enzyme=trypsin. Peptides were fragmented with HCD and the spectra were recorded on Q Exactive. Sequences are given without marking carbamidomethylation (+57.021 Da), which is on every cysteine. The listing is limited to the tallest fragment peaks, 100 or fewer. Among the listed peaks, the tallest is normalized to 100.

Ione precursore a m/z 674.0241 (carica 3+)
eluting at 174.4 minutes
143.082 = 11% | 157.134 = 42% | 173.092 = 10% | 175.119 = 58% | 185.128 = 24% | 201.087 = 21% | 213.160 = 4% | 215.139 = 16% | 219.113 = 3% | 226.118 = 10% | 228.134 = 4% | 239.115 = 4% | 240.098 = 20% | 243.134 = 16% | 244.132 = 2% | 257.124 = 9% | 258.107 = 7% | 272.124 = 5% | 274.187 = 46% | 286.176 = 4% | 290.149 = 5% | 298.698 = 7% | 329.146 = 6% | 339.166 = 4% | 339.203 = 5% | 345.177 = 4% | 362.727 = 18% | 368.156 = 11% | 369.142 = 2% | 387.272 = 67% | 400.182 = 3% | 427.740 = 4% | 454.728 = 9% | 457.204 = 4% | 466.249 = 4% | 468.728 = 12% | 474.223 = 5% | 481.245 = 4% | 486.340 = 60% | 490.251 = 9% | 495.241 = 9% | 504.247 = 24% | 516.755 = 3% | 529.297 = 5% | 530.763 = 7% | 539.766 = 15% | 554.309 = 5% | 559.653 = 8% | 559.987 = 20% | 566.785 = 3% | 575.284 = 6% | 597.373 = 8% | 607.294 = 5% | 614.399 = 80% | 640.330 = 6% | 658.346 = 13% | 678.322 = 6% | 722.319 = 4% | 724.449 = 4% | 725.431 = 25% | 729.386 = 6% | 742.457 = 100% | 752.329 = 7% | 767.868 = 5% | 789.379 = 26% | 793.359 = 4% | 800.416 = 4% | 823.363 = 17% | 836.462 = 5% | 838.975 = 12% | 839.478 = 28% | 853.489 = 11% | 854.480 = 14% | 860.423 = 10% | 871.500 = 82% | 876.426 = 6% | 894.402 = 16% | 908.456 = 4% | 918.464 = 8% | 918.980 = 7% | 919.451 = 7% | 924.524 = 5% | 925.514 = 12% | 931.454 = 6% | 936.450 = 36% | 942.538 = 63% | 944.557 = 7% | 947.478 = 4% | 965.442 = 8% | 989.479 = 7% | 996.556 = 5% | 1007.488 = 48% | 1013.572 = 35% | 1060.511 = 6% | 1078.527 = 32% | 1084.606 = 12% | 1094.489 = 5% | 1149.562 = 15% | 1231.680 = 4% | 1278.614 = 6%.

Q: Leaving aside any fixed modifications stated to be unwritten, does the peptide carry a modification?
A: No reportable modification.

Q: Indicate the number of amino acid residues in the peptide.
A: 18 residues long.

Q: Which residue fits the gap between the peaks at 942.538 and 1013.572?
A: For a gap of 71.034, the match is alanine (A), with residue mass 71.037.

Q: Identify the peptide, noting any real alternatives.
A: ALTDKEMFAAAEQQVLVR (confidence 0.99)

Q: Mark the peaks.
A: 742.46 is y6, 871.50 is y7, 614.40 is y5, 387.27 is y3, 942.54 is y8, 486.34 is y4, 175.12 is y1, 1007.49 is b9, 274.19 is y2, 157.13 is a2, 936.45 is b8, 1013.57 is y9, 1078.53 is b10, 789.38 is b7, 725.43 is y6-NH3, 504.25 is b9++, 185.13 is b2, 201.09 is internal-AE, 240.10 is internal-EQ-H2O, 215.14 is internal-LT, 539.77 is b10++, 1149.56 is b11, 854.48 is y7-NH3, 658.35 is b6, 1084.61 is y10, 925.51 is y8-NH3, 468.73 is b8++, 853.49 is y7-H2O, 143.08 is internal-AA, 173.09 is internal-AE-CO, 495.24 is b9-H2O++, 257.12 is internal-QQ, 597.37 is y5-NH3, 918.46 is y16++, 989.48 is b9-H2O, 530.76 is b10-H2O++, 258.11 is internal-EQ, 1060.51 is b10-H2O, 1278.61 is b12, 575.28 is b11++, 640.33 is b6-H2O, 329.15 is internal-AEQ, 272.12 is internal-AAE, 924.52 is y8-H2O, 290.15 is internal-FAA, 996.56 is y9-NH3, 474.22 is internal-TDKE, 767.87 is b14++, 529.30 is b5, 457.20 is internal-AEQQ, 228.13 is internal-QV, 427.74 is y7-NH3++, 286.18 is b3, 345.18 is internal-TDK, 1231.68 is y11, 213.16 is internal-VL, 908.46 is a8, 219.11 is internal-FA, 400.18 is internal-AAEQ, 244.13 is internal-DK

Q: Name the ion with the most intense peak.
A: mz=742.457; ion=y6; description=the last 6 residues (QQVLVR), charge 1+